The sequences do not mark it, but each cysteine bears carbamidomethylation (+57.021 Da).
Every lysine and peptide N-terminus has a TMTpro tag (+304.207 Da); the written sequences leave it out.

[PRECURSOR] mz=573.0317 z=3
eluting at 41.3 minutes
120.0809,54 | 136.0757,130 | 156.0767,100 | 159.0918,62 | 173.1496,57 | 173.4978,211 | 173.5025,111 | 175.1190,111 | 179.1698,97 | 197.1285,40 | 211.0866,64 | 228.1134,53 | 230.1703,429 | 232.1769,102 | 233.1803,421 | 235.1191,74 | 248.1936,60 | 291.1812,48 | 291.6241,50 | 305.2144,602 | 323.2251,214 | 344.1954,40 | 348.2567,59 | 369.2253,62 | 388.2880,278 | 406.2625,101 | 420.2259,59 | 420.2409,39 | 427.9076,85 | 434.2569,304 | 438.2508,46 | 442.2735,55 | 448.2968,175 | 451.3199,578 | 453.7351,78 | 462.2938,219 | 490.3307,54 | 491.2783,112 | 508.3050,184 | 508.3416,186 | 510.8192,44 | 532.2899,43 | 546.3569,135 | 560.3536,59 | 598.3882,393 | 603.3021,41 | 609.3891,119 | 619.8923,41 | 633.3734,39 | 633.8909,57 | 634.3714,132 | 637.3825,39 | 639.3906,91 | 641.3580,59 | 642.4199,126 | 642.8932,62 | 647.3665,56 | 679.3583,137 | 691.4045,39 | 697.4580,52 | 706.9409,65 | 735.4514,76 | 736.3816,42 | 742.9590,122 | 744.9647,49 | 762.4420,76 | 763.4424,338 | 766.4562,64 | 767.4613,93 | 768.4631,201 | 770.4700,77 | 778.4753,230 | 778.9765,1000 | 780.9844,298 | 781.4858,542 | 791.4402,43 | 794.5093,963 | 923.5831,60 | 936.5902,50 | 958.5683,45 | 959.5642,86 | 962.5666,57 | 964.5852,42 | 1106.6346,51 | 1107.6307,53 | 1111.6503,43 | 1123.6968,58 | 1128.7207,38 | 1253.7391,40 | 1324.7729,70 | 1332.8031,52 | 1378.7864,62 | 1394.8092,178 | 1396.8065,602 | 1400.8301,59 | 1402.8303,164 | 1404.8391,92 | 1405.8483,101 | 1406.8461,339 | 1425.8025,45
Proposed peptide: EGKPVFK 99%
Elemental formula: C62[13C]21H136N12[15N]6O19
Theoretical neutral mass: 1716.0756 Da
Mass error: -1.3 ppm
From protein: cAMP and cAMP-inhibited cGMP 3',5'-cyclic phosphodiesterase 10A (Pde10a, Q9QYJ6)
Residues: 321-327
Organism: Rattus norvegicus
Measured neutral mass: 1716.073 Da
Ion assignments:
y1: 451.3199
y2: 598.3882
y3: 697.4580
y4: 794.5093
y6^2: 642.4199
b1: 434.2569
b2: 491.2783
b3: 923.5831
b3^2: 462.2938
b4^2: 510.8192
b5^2: 560.3536
b6^2: 633.8909
y2-NH3^2: 291.1812
a1: 406.2625
int PVF: 344.1954
F immonium: 120.0809
whole tag: 305.2144

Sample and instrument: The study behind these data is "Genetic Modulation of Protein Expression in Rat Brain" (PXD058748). Sample: Rattus norvegicus. The sample: material: whole brain. Enzyme used for proteolysis: trypsin. Fragmentation by HCD; spectra measured on Orbitrap Fusion.